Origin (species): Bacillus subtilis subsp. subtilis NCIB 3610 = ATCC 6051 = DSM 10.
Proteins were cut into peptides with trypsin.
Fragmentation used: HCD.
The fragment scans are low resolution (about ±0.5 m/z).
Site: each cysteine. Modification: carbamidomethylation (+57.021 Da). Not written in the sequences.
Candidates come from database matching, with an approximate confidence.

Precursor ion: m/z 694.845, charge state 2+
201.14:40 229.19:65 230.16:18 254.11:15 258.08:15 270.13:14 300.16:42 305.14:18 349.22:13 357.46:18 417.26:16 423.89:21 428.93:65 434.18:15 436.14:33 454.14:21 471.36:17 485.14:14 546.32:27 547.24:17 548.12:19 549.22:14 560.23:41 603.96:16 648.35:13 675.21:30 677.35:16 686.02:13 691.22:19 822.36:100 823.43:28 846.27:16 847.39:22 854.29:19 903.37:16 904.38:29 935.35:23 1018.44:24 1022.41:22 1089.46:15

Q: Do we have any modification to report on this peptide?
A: Yes, the peptide bears cyclisation to pyroglutamate on the N-terminus.

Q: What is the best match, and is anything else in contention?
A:
- (-17.03)-QASPSIFEENKR (99%)

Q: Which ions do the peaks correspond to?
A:
417.26: y3
546.32: y4
675.21: y5
822.36: y6
935.35: y7
1022.41: y8
560.23: y9^2
603.96: y10^2
270.13: b3
454.14: b5
349.22: b4-H2O
436.14: b5-H2O
686.02: prec-H2O^2
823.43: y6 M+1

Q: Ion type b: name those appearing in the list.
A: b3 and b5.

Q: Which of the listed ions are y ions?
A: y3, y4, y5, y6, y7, y8, y9 and y10.

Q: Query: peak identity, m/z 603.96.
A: That peak, m/z 603.96, is y10^2: the last 10 residues (SPSIFEENKR), charge 2+.